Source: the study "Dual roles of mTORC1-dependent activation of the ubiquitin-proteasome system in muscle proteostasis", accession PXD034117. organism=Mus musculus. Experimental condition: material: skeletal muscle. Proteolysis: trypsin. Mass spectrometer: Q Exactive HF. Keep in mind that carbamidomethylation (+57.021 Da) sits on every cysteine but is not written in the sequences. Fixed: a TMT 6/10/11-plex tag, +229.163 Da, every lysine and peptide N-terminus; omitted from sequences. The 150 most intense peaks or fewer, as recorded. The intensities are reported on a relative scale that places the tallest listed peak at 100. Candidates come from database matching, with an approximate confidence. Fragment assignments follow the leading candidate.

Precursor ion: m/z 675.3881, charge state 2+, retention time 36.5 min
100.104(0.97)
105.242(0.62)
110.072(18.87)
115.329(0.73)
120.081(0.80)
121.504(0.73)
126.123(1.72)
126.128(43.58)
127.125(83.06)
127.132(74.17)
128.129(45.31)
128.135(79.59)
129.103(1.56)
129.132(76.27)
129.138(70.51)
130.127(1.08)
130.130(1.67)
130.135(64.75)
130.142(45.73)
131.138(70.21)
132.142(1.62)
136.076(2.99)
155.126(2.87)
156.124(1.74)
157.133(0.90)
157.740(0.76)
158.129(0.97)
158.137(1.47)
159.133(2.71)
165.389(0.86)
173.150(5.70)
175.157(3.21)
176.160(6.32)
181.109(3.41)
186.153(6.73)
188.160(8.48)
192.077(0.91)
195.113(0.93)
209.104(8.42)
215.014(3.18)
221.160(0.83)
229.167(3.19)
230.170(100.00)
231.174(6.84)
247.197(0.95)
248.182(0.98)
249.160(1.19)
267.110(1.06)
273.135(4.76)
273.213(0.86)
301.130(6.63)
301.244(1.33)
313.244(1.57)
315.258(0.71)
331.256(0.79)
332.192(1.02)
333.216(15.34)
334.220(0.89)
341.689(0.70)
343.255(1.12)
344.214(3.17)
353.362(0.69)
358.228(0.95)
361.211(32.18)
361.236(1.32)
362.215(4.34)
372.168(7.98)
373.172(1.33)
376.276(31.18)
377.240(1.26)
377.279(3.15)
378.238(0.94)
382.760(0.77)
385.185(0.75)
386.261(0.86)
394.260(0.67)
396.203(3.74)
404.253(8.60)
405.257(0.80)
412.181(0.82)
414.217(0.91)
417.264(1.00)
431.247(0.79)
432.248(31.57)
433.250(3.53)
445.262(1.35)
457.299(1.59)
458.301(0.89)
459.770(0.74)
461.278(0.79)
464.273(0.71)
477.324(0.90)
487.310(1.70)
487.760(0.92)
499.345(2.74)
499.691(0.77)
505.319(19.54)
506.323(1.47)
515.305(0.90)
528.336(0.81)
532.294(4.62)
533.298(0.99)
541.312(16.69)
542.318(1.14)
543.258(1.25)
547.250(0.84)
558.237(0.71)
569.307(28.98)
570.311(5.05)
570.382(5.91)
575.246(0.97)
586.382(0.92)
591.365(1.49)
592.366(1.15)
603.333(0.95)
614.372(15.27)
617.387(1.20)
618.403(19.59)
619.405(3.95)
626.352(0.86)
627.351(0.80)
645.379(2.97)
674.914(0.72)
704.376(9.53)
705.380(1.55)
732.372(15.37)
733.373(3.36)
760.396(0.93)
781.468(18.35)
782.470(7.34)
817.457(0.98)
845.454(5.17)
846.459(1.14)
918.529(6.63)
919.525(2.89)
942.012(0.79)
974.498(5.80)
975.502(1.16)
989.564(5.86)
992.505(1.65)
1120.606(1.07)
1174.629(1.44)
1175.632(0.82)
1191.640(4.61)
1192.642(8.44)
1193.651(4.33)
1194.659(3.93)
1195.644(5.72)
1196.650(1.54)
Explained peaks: 110.072 = imm(H), 126.123 = tag reporter, 126.128 = tag reporter, 127.125 = tag reporter, 127.132 = tag reporter, 128.129 = tag reporter, 128.135 = tag reporter, 129.132 = tag reporter, 129.138 = tag reporter, 130.127 = tag reporter, 130.130 = tag reporter, 130.135 = tag reporter, 130.142 = tag reporter, 131.138 = tag reporter, 132.142 = tag reporter+i, 136.076 = imm(Y), 181.109 = AH-CO internal, 209.104 = AH internal, 230.170 = whole tag, 231.174 = whole tag+i, 273.135 = HY-CO internal, 301.130 = HY internal, 333.216 = a_1, 334.220 = a_1+i, 361.211 = b_1, 362.215 = b_1+i, 372.168 = AHY internal, 373.172 = AHY internal+i, 376.276 = y_1, 377.279 = y_1+i, 404.253 = a_2, 405.257 = a_2+i, 414.217 = HYL internal, 432.248 = b_2, 433.250 = b_2+i, 459.770 = y_5(2+), 487.310 = y_2-H2O, 505.319 = y_2, 506.323 = y_2+i, 541.312 = a_3, 542.318 = a_3+i, 543.258 = HYLE internal, 569.307 = b_3, 570.311 = b_3+i, 618.403 = y_3, 619.405 = y_3+i, 704.376 = a_4, 705.380 = a_4+i, 732.372 = b_4, 733.373 = b_4+i, 781.468 = y_4, 782.470 = y_4+i, 817.457 = a_5, 845.454 = b_5, 846.459 = b_5+i, 918.529 = y_5, 919.525 = y_5+i, 974.498 = b_6, 975.502 = b_6+i, 989.564 = y_6
Proposed peptide: MAHYLEK
Confidence: very strong, 99%
Elemental formula: C56[13C]8H102N12[15N]2O15S
Monoisotopic mass: 1348.7579 Da
Precursor mass error: +2.8 ppm
Cleavages seen: 6 of 6
Protein match: Carnitine O-acetyltransferase (Crat, P47934)
Location: 603-609
Species: Mus musculus
Measured neutral mass: 1348.762 Da
Residues the ladder does not order: none